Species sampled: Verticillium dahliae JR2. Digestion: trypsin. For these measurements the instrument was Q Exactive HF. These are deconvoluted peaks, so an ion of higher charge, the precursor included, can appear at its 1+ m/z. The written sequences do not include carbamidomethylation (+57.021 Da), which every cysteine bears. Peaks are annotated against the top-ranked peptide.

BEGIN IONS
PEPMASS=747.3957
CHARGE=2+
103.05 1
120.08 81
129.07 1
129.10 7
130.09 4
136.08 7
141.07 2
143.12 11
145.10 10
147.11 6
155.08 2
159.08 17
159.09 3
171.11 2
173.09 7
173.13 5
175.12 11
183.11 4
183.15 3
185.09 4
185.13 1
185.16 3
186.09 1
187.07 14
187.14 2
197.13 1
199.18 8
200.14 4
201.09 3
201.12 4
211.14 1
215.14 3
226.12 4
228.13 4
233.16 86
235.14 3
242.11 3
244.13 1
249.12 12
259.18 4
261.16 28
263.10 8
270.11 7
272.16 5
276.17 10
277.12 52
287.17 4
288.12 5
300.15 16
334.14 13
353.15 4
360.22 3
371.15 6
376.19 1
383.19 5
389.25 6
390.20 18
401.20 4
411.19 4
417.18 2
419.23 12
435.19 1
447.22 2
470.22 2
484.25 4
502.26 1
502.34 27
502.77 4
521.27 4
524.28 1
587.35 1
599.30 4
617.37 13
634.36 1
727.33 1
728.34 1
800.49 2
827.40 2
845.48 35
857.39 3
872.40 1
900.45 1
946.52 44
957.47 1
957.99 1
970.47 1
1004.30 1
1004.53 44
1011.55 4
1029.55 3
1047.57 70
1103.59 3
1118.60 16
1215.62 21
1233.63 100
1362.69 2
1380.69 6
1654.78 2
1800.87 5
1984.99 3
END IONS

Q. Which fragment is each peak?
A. 175.12 -> y1 +R; 276.17 -> y2 +T; 389.25 -> y3 +I; 502.34 -> y4 +L; 617.37 -> y5 +D; 845.48 -> y7 +VE; 946.52 -> y8 +T; 1047.57 -> y9 +T; 1118.60 -> y10 +A; 1233.63 -> y11 +N(+0.98); 1380.69 -> y12 +F; 261.16 -> b2 +LF; 376.19 -> b3 +N(+0.98); 447.22 -> b4 +A; 1029.55 -> y9-H2O; 1215.62 -> y11-H2O; 1362.69 -> y12-H2O; 233.16 -> a2; 419.23 -> a4; 145.10 -> AT-CO internal; 155.08 -> AT-H2O internal; 159.08 -> N(+0.98)A-CO internal; 173.09 -> AT internal; 173.13 -> TV-CO internal; 183.11 -> TV-H2O internal; 187.07 -> N(+0.98)A internal; 187.14 -> IT-CO internal; 197.13 -> IT-H2O internal; 201.12 -> TV internal; 215.14 -> IT internal; 263.10 -> FN(+0.98) internal; 270.11 -> N(+0.98)AT-H2O internal; 288.12 -> N(+0.98)AT internal; 334.14 -> FN(+0.98)A internal; 435.19 -> FN(+0.98)AT internal; 120.08 -> imm. F

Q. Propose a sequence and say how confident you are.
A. LFN(+0.98)ATTVEDLITR
Match confidence: confident, 99%

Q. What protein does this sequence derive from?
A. Thiamine thiazole synthase (thi4, U6EAH4), residues 168 to 180.

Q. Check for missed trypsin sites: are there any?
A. Zero missed sites.

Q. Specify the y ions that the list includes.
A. y1, y2, y3, y4, y5, y7, y8, y9, y10, y11 and y12.